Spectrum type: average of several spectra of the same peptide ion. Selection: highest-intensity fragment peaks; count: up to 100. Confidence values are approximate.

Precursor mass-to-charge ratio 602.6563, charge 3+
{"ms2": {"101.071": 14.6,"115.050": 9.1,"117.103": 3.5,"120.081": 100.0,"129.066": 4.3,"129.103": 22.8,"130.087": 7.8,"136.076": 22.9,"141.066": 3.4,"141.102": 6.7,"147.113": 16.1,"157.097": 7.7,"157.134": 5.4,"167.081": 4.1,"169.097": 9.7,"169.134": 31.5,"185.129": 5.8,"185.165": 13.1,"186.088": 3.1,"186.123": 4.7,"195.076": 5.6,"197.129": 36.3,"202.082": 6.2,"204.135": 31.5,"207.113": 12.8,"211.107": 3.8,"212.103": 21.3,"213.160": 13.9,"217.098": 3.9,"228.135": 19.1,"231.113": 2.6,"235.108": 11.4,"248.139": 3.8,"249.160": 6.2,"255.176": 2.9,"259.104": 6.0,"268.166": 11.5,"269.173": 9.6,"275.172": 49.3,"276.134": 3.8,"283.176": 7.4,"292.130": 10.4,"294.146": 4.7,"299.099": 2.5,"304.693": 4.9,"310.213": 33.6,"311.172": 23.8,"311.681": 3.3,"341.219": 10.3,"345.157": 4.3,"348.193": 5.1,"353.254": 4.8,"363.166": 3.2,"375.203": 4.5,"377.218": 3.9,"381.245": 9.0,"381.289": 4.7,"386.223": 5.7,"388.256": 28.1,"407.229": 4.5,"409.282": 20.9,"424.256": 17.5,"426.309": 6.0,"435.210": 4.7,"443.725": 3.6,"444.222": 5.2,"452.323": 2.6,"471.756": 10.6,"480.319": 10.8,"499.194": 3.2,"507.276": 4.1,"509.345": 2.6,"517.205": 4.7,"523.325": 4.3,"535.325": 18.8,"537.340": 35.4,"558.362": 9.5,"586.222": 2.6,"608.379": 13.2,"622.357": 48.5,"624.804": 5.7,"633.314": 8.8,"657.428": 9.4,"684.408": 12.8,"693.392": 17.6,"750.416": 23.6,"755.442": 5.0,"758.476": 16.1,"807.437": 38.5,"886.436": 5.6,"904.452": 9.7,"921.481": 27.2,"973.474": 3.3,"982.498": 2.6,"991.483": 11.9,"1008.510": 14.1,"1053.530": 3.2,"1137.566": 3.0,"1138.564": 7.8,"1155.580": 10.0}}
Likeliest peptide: (carb)-APVIVQFSNGGASFIAGK [0.99]
PTMs: carbamylation on the N-terminus; Chemical formula: C82H128N22O24; Theoretical neutral mass: 1804.9472 Da; Taxon: Escherichia coli; Order taken from the database: none
Annotated peaks:
101.071 Q immonium
115.050 b1
120.081 F immonium
129.066 int GA
129.103 y1-H2O
130.087 y1-NH3
147.113 y1
157.134 int IA-CO
169.134 int PV-CO
185.129 int IA
185.165 int VI-CO
186.088 int GGA
186.123 y2-H2O
197.129 int PV
202.082 int SN
204.135 y2
207.113 int FS-CO
212.103 b2
213.160 int VI
217.098 int FS-H2O
228.135 int VQ
235.108 int FS
248.139 int QF-CO
259.104 int SNG
268.166 y5^2
275.172 y3
276.134 int QF
283.176 a3
310.213 int PVI
311.172 b3
311.681 y6^2
341.219 int IVQ
345.157 int QFS-H2O
348.193 int SFI
363.166 int QFS
375.203 int VQF
388.256 y4
409.282 int PVIV
424.256 b4
523.325 b5
535.325 y5
537.340 int PVIVQ
622.357 y6
633.314 y13-H2O^2
684.408 int PVIVQF
693.392 y7
750.416 y8
807.437 y9
904.452 y10-NH3
921.481 y10
982.498 b9-NH3
991.483 y11-NH3
1008.510 y11
1137.566 y12-H2O
1138.564 y12-NH3
1155.580 y12

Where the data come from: Taxonomy: Escherichia coli. For these spectra the fragmentation method was HCD.